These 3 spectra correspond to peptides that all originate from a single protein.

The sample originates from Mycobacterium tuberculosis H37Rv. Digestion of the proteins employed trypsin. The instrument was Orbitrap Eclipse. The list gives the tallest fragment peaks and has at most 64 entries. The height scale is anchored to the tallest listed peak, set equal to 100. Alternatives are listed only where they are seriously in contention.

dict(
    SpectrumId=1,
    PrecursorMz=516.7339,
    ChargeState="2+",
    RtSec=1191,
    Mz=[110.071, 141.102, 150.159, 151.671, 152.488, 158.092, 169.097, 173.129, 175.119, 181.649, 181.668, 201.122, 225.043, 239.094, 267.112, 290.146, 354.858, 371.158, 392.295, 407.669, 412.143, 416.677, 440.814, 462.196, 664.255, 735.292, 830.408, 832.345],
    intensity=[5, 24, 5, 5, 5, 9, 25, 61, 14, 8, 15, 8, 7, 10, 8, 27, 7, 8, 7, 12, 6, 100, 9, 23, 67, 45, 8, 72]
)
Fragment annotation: [(175.119, "y1"), (290.146, "y2"), (462.196, "y4"), (664.255, "y6"), (735.292, "y7"), (832.345, "y8"), (416.677, "y8^2"), (201.122, "b2"), (158.092, "y1-17"), (407.669, "y8-18^2"), (173.129, "a2"), (141.102, "PA-28 internal"), (169.097, "PA internal"), (371.158, "PASD internal")]
Proposed peptides:
1. TVPASDGDDR, probability 0.99

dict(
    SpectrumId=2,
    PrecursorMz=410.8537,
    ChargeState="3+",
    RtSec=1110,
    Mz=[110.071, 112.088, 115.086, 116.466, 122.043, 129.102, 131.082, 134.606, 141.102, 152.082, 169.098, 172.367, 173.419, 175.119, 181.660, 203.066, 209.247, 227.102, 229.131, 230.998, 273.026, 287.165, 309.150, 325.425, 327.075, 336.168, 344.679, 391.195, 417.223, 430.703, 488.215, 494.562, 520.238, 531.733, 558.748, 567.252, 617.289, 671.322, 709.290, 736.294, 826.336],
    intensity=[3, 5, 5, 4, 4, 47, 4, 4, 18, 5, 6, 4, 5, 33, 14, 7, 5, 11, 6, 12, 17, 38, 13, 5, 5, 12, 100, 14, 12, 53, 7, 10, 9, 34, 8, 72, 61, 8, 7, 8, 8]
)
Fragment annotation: [(175.119, "y1"), (417.223, "y3"), (287.165, "y4^2"), (344.679, "y5^2"), (430.703, "y7^2"), (488.215, "y8^2"), (531.733, "y9^2"), (567.252, "y10^2"), (169.098, "b2"), (671.322, "y5-17"), (336.168, "y5-17^2"), (141.102, "a2"), (203.066, "SD internal"), (112.088, "imm R-17")]
Proposed peptides:
1. PASDGDDRNQR, probability 0.99

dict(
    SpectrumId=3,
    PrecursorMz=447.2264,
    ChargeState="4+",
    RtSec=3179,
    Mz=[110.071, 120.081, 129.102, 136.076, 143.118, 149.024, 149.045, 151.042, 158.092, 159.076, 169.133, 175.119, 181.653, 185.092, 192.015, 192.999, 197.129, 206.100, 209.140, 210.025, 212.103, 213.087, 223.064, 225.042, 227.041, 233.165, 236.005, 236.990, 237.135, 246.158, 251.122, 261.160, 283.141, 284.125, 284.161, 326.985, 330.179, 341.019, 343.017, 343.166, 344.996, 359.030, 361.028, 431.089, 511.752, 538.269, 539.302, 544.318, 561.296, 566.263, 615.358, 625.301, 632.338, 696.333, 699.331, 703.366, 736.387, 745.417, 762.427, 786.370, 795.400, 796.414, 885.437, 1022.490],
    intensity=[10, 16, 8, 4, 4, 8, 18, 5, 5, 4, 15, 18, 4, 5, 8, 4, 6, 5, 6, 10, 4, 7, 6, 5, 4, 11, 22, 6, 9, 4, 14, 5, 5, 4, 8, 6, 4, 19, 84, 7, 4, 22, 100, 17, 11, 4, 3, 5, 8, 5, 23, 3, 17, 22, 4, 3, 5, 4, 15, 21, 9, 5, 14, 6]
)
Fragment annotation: [(175.119, "y1"), (246.158, "y2"), (539.302, "y5"), (699.331, "y6"), (786.370, "y7"), (885.437, "y8"), (1022.490, "y9"), (511.752, "y9^2"), (561.296, "y10^2"), (703.366, "y13^2"), (213.087, "b2"), (284.125, "b3"), (566.263, "b6"), (158.092, "y1-17"), (185.092, "a2"), (110.071, "imm H")]
Proposed peptides:
1. PDAPNAVVHVSC[Carbamidomethyl]GHVAR, probability 0.99

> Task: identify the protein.
Acyl-AMP synthetase (fadD31, I6Y7V6).

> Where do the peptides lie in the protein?
PDAPNAVVHVSCGHVAR (393-409), TVPASDGDDR (537-546), PASDGDDRNQR (539-549).

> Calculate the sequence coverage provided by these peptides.
Coverage = 30/620 residues = 5%.